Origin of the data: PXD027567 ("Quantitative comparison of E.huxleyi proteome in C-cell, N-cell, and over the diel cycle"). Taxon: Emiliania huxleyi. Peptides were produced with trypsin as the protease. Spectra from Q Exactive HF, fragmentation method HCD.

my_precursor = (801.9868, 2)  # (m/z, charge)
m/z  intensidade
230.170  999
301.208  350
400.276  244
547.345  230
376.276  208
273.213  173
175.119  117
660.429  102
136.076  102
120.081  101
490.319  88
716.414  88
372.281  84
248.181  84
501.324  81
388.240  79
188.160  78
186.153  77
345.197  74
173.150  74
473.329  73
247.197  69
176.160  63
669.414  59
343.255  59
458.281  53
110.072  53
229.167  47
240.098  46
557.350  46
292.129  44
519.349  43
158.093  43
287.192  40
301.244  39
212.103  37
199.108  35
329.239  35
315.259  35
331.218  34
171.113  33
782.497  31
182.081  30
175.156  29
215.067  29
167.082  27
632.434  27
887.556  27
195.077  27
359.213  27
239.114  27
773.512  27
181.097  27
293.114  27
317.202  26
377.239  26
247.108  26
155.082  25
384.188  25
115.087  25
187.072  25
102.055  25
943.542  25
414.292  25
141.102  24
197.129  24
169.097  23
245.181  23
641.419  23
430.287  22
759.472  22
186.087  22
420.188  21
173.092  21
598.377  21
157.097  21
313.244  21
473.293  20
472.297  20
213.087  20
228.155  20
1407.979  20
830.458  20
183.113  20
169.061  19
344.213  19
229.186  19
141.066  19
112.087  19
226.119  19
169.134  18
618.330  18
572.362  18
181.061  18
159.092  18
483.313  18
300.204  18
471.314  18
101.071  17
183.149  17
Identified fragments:
- y1 +K(tmt), 376.28
- y2 +N, 490.32
- y4 +PE, 716.41
- y5 +N, 830.46
- y6 +I, 943.54
- b1 +(tmt)-A, 301.21
- b2 +V, 400.28
- b3 +F, 547.35
- b4 +I, 660.43
- b5 +I, 773.51
- b6 +N, 887.56
- y2-NH3, 473.29
- a1, 273.21
- a2, 372.28
- a3, 519.35
- a4, 632.43
- imm. E, 102.06
- imm. F, 120.08
- whole tag, 230.17
Best hit: (tmt)-AVFIINPENK(tmt) [confident]
Formula: C69[13C]8H125N15[15N]2O19 | Calculated monoisotopic mass: 1601.9547 Da | Precursor mass error: +2.7 ppm | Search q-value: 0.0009 | Neutral mass: 1601.959 Da